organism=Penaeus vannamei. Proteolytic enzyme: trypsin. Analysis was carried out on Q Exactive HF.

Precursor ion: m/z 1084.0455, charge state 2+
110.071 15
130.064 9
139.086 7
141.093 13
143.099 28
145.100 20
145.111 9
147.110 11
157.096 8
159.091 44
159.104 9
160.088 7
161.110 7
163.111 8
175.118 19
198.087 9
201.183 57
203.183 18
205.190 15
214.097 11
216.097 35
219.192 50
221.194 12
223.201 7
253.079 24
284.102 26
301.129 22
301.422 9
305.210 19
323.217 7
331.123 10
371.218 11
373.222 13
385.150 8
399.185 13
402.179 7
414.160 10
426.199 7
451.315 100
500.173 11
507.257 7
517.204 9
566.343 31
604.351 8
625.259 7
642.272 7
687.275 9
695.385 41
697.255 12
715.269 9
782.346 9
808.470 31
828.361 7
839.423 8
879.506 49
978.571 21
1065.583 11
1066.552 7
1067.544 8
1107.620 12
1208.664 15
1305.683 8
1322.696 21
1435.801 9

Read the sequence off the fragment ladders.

Neutral precursor mass: 2166.076 Da, from m/z 1084.0455 at charge 2+.

y ladder from the C-terminus, baseline water + proton = 19.018:
y1 451.315: +432.297 = K(+304.21)
y2 566.343: +115.028 = D
y3 695.385: +129.042 = E
y4 808.470: +113.085 = L/I
y5 879.506: +71.036 = A
y6 978.571: +99.065 = V
y7 1107.620: +129.049 = E
y8 1208.664: +101.044 = T
y9 1322.696: +114.032 = N
Taking the last y ion from MH+ leaves 844.39 = unidentified residues

b ions: N-terminus first, starting mass one proton (1.007):
b2 301.129: +300.122 = a gap, perhaps H + Y, or N + W
b3 402.179: +101.050 = T
b4 517.204: +115.025 = D

From b 517.204, y 1322.696 and the neutral mass: 328.19 = unidentified residues

Reading, N- to C-terminus: [300.122]TD[328.19]NTEVALEDK(+304.21) (unresolved stretches are given as masses). I and L are not distinguished.

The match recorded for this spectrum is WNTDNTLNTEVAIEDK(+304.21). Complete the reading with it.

300.122 = WN (calculated 300.122)
328.19 = NTL (calculated 328.175)
Total: 2166.075 Da calculated, 2166.076 Da from the precursor.

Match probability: 99%
What each peak is: imm W at 159.091, internal NT-H2O at 198.087, internal NT at 216.097, b2-NH3 at 284.102, b2 at 301.129, cleaved tag at 305.210, internal NTD at 331.123, b3-NH3 at 385.150, b3 at 402.179, y1 at 451.315, b4-NH3 at 500.173, b4 at 517.204, y2 at 566.343, y3 at 695.385, b6-NH3 at 715.269, y4 at 808.470, b7-NH3 at 828.361, y5 at 879.506, y6 at 978.571, y7 at 1107.620, y8 at 1208.664, y9-NH3 at 1305.683, y9 at 1322.696, y10 at 1435.801